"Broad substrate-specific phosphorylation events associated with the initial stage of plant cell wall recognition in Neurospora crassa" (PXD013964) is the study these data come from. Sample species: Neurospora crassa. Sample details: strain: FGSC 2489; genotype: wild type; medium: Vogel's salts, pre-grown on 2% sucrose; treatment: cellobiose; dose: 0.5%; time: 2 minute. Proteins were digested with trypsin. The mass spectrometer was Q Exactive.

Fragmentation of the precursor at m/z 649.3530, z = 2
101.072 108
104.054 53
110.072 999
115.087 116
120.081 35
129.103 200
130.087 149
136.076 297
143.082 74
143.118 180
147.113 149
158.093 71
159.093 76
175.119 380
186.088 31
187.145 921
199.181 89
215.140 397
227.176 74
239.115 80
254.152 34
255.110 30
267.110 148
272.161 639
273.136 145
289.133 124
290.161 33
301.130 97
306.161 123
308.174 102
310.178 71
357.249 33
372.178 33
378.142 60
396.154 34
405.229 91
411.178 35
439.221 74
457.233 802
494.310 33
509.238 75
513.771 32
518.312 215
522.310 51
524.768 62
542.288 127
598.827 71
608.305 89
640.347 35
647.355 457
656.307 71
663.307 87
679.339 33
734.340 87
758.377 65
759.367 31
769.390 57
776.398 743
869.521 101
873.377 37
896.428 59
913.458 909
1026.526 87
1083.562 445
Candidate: TLGIHEELVMR
How sure: secure, 99%
Alternatives: none in contention
Formula: C56H96N16O17S
Monoisotopic mass: 1296.6860 Da
Explained intensity: 74%
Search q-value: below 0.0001
Taxon: Neurospora crassa
Observed mass: 1296.691 Da
Order not shown by the fragments: none
Peak identities:
101.072 108 n/a
104.054 53 immonium M
110.072 999 immonium H
115.087 116 n/a
120.081 35 n/a
129.103 200 n/a
130.087 149 n/a
136.076 297 n/a
143.082 74 n/a
143.118 180 n/a
147.113 149 n/a
158.093 71 y1-17
159.093 76 n/a
175.119 380 y1
186.088 31 n/a
187.145 921 a2
199.181 89 n/a
215.140 397 b2
227.176 74 n/a
239.115 80 internal HE-28
254.152 34 b3-18
255.110 30 n/a
267.110 148 internal HE
272.161 639 b3
273.136 145 n/a
289.133 124 y2-17
290.161 33 n/a
301.130 97 n/a
306.161 123 y2
308.174 102 internal GIH
310.178 71 n/a
357.249 33 n/a
372.178 33 internal EEL
378.142 60 internal HEE-18
396.154 34 internal HEE
405.229 91 y3
411.178 35 n/a
439.221 74 n/a
457.233 802 y7(2+)
494.310 33 n/a
509.238 75 internal IHEE
513.771 32 y8(2+)
518.312 215 y4
522.310 51 n/a
524.768 62 n/a
542.288 127 y9(2+)
598.827 71 y10(2+)
608.305 89 n/a
640.347 35 precursor-18(2+)
647.355 457 y5
656.307 71 n/a
663.307 87 n/a
679.339 33 n/a
734.340 87 n/a
758.377 65 n/a
759.367 31 y6-17
769.390 57 n/a
776.398 743 y6
869.521 101 n/a
873.377 37 n/a
896.428 59 y7-17
913.458 909 y7
1026.526 87 n/a
1083.562 445 y9